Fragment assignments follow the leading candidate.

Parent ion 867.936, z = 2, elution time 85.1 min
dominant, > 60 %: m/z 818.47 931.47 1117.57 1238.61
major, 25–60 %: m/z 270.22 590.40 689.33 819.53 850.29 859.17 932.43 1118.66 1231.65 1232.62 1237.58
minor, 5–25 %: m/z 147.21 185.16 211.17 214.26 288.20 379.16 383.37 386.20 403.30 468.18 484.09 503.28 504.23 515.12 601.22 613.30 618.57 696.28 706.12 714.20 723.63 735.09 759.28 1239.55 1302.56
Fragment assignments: [(503.28, "y5+"), (590.40, "y6+ +S"), (689.33, "y7+ +V"), (818.47, "y8+ +E"), (931.47, "y9+ +I"), (1117.57, "y10+ +W"), (1231.65, "y11+ +N"), (504.23, "b5+"), (601.22, "b6-NH3+"), (1302.56, "y12+ or b12-NH3+"), (859.17, "prec-H2O++"), (819.53, "y8+ iso1"), (932.43, "y9+ iso1"), (1118.66, "y10+ iso1")]
Putative peptide: ETTTANWIEVSSAVAR (99%)
Modified residues: none; Chemical formula: C74H119N21O27; Protein match: Titin isoform X1 (ttn.2, A0AC58GHF7); Residues: 25309-25324; Organism: Danio rerio; Residues the ladder does not order: E1-A5, S12-R16

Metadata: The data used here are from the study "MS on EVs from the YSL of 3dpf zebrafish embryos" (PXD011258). This sample is of Danio rerio origin. The study characterises extracellular vesicles (exosomes) in zebrafish using CD63-pHluorin as a marker. EVs from cultured zebrafish fibroblasts were profiled first. Then EVs from dissociated 3 dpf embryos expressing CD63-pHluorin in the yolk syncytial layer were enriched by GFP-trap and compared with a background pull-down from non-expressing control embryos. Embryos dissociated with collagenase I; exosomes isolated from supernatant by ultracentrifugation; GFP-trap enrichment; nanoLC C18 100 min gradient on Orbitrap Fusion, HCD with ion trap MS2. Sample conditions: material: extracellular vesicles. The digestion used trypsin. Instrument: LTQ Orbitrap (fragmentation by HCD). Fragment tolerance: 0.5 m/z.